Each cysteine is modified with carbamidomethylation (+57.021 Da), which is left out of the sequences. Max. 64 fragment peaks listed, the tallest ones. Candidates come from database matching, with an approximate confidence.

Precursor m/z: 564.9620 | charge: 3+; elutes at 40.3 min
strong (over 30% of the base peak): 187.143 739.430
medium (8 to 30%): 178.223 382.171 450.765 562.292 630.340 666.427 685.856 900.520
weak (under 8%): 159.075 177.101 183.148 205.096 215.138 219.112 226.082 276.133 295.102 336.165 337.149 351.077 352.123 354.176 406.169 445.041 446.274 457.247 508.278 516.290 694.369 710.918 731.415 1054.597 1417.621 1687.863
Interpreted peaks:
mz,ion
562.292,y5
900.520,y8
450.765,y8^2
508.278,y9^2
630.340,y11^2
694.369,y12^2
159.075,b2
685.856,y12-17^2
ID: TGFQMLDPIKTAQSR, probable
Mods: none; Precursor mass error: -1.4 ppm; Explained intensity: 26%; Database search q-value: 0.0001; Neutral mass: 1691.864 Da; Order not shown by the fragments: T1-G2, M5-L6, P8-K10, T11-R15

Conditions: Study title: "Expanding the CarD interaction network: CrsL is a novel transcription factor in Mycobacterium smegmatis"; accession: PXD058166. Biological source: Mycolicibacterium smegmatis. Anti-FLAG M2 resin immunoprecipitation from lysates, elution with 3x FLAG peptide, tryptic digestion; nanoLC on Acclaim PepMap100 50 cm column coupled to Orbitrap Fusion Lumos, label-free. Experimental condition: material: cells; genotype: ApeB-FLAG; treatment: anhydrotetracycline induction; dose: 10 ng/mL anhydrotetracycline; time: stationary phase (24 h); medium: Middlebrook 7H9 with 0.2% glycerol and 0.05% Tween 80; extract: anti-FLAG immunoprecipitation eluate. The protease used was trypsin. Spectra were acquired by HCD fragmentation; the instrument was Orbitrap Fusion Lumos.